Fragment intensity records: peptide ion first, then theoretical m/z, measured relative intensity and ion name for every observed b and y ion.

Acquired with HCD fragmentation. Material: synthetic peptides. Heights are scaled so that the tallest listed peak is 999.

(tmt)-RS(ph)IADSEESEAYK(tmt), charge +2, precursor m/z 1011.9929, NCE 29
376.276 559 y1
386.271 420 b1
539.339 290 y2
610.376 390 y3
737.391 130 b4
739.419 70 y4
826.451 260 y5
852.418 539 b5
955.493 220 y6
1068.492 40 b7
1084.536 70 y7
1171.568 999 y8
1197.535 70 b8
1286.595 110 y9
1357.632 110 y10
1470.716 90 y11
1637.714 50 y12
1647.710 40 b12

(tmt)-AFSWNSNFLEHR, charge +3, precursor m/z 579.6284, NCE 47
156.593 30 y2(2+)
175.119 659 y1
301.207 799 b1
312.178 669 y2
441.220 240 y3
448.276 849 b2
535.308 999 b3
554.305 240 y4
701.373 140 y5
721.387 120 b4
815.416 50 y6
835.430 70 b5
902.448 40 y7
922.462 20 b6
1016.491 20 y8
1036.505 10 b7

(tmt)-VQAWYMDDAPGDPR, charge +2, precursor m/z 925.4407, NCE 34
175.119 110 y1
272.172 999 y2
329.239 60 b1
457.297 90 b2
528.334 100 b3
612.310 50 y6
714.414 110 b4
877.477 80 b5
1008.517 30 b6
1123.544 50 b7
1238.571 120 b8
1309.608 60 b9
1578.710 100 b12

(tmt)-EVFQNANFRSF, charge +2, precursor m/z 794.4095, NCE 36
166.086 70 y1
253.118 110 y2
359.213 999 b1
409.219 120 y3
458.281 699 b2
556.288 120 y4
605.350 619 b3
668.354 360 b9(2+)
670.331 120 y5
711.870 100 b10(2+)
733.408 619 b4
741.368 200 y6
847.451 490 b5
855.411 250 y7
918.488 330 b6
983.469 380 y8
1032.531 350 b7
1130.538 629 y9
1179.600 130 b8
1229.606 589 y10

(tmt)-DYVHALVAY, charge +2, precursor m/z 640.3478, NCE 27
182.081 20 y1
253.118 30 y2
352.187 10 y3
372.698 260 b4(2+)
408.216 949 b5(2+)
464.758 999 b6(2+)
514.292 719 b7(2+)
549.811 340 b8(2+)
607.329 80 b3
744.388 70 b4
815.425 70 b5
928.509 60 b6
1027.577 20 b7

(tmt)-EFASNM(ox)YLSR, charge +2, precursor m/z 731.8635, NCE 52
175.119 831 y1
262.151 156 y2
359.213 999 b1
375.235 60 y3
479.227 48 y8(2+)
506.281 541 b2
538.298 60 y4
577.318 361 b3
664.350 265 b4
778.393 193 b5

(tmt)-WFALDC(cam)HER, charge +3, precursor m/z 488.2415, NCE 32
175.119 210 y1
221.114 140 y3(2+)
301.129 420 y4(2+)
304.162 210 y2
358.643 170 y5(2+)
415.185 100 y6(2+)
416.250 230 b1
441.220 310 y3
450.703 20 y7(2+)
524.237 10 y8(2+)
563.318 779 b2
601.251 470 y4
634.355 999 b3
716.278 739 y5
747.439 130 b4
829.362 200 y6
862.466 280 b5
900.399 60 y7
1022.497 40 b6
1047.468 30 y8

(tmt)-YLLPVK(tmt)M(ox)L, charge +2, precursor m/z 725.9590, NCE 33
393.234 473 b1
506.318 579 b2
586.894 315 b6(2+)
619.402 999 b3
636.395 53 y3
660.412 158 b7(2+)
815.523 53 b5
832.516 473 y5
945.600 105 y6
1058.684 105 y7

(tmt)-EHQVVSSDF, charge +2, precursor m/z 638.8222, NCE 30
166.086 130 y1
281.113 240 y2
359.213 50 b1
362.203 999 b4(2+)
368.145 50 y3
411.737 440 b5(2+)
455.177 80 y4
455.253 140 b6(2+)
496.272 220 b2
554.246 50 y5
556.283 230 b8(2+)
624.330 370 b3
723.399 450 b4
822.467 280 b5
909.499 60 b6
1111.558 30 b8

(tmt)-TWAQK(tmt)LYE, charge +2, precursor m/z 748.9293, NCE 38
331.218 969 b1
517.297 519 b2
537.329 999 b5(2+)
588.334 480 b3
593.871 719 b6(2+)
675.403 370 b7(2+)
716.393 529 b4
781.466 390 y4
909.524 290 y5
980.561 400 y6
1166.641 360 y7

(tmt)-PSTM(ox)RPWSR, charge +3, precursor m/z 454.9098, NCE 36
175.119 539 y1
262.151 110 y2
273.145 200 y4(2+)
351.196 90 y5(2+)
409.723 60 b5(2+)
414.255 200 b2
448.230 170 y3
515.303 310 b3
545.283 999 y4
551.289 40 b7(2+)
594.805 30 b8(2+)

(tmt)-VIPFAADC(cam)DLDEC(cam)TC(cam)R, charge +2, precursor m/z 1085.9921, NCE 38
175.119 70 y1
329.239 999 b1
335.150 30 y2
436.197 30 y3
442.323 450 b2
539.375 10 b3
596.228 90 y4
686.444 50 b4
725.271 330 y5
757.481 30 b5
828.518 20 b6
840.297 40 y6
943.545 30 b7
953.382 160 y7
1068.408 20 y8
1218.603 20 b9
1228.439 90 y9
1343.466 20 y10
1414.503 20 y11
1485.540 20 y12
1729.661 40 y14

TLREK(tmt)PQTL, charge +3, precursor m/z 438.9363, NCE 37
132.102 280 y1
215.139 140 b2
233.150 220 y2
371.240 80 b3
429.274 999 b5(2+)
477.800 150 b6(2+)
500.283 120 b4
541.830 619 b7(2+)
550.835 120 y7(2+)
592.353 60 b8(2+)